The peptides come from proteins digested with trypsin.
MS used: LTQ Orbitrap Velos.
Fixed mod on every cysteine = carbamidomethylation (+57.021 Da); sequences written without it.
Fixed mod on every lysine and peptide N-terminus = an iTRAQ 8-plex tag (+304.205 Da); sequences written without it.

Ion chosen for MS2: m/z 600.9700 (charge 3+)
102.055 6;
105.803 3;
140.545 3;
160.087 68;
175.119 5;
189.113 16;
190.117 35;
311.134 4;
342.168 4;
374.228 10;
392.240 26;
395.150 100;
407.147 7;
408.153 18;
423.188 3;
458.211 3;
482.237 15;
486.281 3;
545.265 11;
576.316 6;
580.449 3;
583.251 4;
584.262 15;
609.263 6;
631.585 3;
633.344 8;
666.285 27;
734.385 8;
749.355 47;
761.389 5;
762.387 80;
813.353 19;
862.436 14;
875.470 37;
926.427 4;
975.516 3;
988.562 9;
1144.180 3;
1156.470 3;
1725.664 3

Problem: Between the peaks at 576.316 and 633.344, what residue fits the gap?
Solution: The gap equals 57.028 and corresponds to glycine (G), which has a residue mass of 57.021.

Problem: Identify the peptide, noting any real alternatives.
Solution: SPSGEIIFGGETM[+15.9949]R
Chance of being right: 99%

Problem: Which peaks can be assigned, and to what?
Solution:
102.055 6 [E immonium];
105.803 3 [unknown];
140.545 3 [unknown];
160.087 68 [unknown];
175.119 5 [y1];
189.113 16 [unknown];
190.117 35 [unknown];
311.134 4 [unknown];
342.168 4 [unknown];
374.228 10 [unknown];
392.240 26 [b1];
395.150 100 [unknown];
407.147 7 [unknown];
408.153 18 [unknown];
423.188 3 [unknown];
458.211 3 [unknown];
482.237 15 [unknown];
486.281 3 [unknown];
545.265 11 [y5-CH4SO];
576.316 6 [b3];
580.449 3 [unknown];
583.251 4 [unknown];
584.262 15 [unknown];
609.263 6 [y5];
631.585 3 [unknown];
633.344 8 [b4];
666.285 27 [y6];
734.385 8 [unknown];
749.355 47 [y7-CH4SO];
761.389 5 [unknown];
762.387 80 [b5];
813.353 19 [y7];
862.436 14 [y8-CH4SO];
875.470 37 [b6];
926.427 4 [y8];
975.516 3 [y9-CH4SO];
988.562 9 [b7];
1144.180 3 [unknown];
1156.470 3 [unknown];
1725.664 3 [unknown]

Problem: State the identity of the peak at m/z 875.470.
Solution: m/z 875.470 = b6; the first 6 residues (SPSGEI), charge 1+.

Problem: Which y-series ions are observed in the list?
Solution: y1, y5, y6, y7 and y8.